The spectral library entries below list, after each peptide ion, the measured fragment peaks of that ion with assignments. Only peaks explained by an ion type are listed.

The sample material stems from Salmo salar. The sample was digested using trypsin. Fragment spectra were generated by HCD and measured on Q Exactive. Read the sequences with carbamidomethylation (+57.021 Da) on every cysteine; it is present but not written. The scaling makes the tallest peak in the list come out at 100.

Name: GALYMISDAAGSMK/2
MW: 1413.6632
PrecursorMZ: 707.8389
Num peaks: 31
101.072 17 a2
104.054 9 imm M
129.066 5 b2
129.102 82 y1-18
130.087 8 y1-17
136.076 100 imm Y
147.113 28 y1
173.129 8 internal IS-28
201.124 5 internal IS
216.097 7 internal AGS
217.137 10 internal MI-28
242.149 99 b3
245.132 6 internal MI
249.160 31 internal LY-28
267.115 39 internal YM-28
274.103 9 internal SDA
277.155 8 internal LY
278.154 21 y2
295.110 20 internal YM
365.185 9 y3
377.219 8 a4
404.198 6 y4-18
405.214 18 b4
422.208 34 y4
493.242 28 y5
564.278 35 y6
679.310 18 y7
766.340 80 y8
879.421 81 y9
1010.464 57 y10
1173.523 20 y11
Est. probability: 99%

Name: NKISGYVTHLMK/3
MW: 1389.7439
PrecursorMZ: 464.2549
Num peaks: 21
110.072 46 imm H
129.103 100 y1-18
130.087 23 y1-17
136.076 69 imm Y
147.112 28 y1
226.118 18 b2-17
243.145 6 b2
278.154 6 y2
308.124 4 internal SGY
338.182 6 internal VTH
352.198 20 internal THL
356.231 6 b3
391.238 7 y3
451.264 4 internal VTHL
500.282 4 b5
528.297 7 y4
629.345 23 y5
663.341 6 b6
728.415 12 y6
846.440 3 b8-17
948.507 4 y8
Est. probability: 99%